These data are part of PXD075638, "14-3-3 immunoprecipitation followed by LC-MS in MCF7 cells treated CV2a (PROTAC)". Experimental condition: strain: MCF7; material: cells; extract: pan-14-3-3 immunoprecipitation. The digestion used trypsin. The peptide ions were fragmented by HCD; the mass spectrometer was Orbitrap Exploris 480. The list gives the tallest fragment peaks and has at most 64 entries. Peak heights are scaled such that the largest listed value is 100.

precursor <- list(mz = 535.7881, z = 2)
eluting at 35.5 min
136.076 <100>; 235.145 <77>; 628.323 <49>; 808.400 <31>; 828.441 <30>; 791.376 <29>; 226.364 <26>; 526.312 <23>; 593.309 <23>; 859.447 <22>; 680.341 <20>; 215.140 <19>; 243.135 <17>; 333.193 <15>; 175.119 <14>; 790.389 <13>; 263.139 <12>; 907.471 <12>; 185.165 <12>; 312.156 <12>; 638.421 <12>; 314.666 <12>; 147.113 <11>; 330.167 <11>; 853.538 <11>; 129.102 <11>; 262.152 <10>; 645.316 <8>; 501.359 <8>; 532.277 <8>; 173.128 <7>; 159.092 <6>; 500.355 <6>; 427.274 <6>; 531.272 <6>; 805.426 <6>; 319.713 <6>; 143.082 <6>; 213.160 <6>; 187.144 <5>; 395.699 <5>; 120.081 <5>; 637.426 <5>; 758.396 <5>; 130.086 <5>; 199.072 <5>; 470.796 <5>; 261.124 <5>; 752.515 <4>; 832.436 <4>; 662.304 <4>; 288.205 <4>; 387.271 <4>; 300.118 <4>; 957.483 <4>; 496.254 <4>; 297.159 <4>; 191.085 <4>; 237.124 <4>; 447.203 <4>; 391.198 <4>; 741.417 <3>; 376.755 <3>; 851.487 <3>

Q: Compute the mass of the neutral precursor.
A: The m/z less the proton mass (1.00728), all multiplied by 2, is 1069.562 Da.

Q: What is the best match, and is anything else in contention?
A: LESLPPQMR, very strong

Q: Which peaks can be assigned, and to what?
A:
y_1: 175.119
y_4: 531.272
y_5: 628.323
y_5++: 314.666
y_7: 828.441
y_8: 957.483
b_2: 243.135
b_3: 330.167
b_3-H2O: 312.156
a_2: 215.140

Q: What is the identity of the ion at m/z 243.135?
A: The ion at m/z 243.135 is b_2, corresponding to the first 2 residues (LE), charge 1+.

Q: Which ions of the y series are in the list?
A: y1, y4, y5, y7 and y8.

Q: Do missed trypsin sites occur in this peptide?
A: No missed sites.

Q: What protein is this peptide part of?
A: Protein flightless-1 homolog (FLII, Q13045), residues 163 to 171.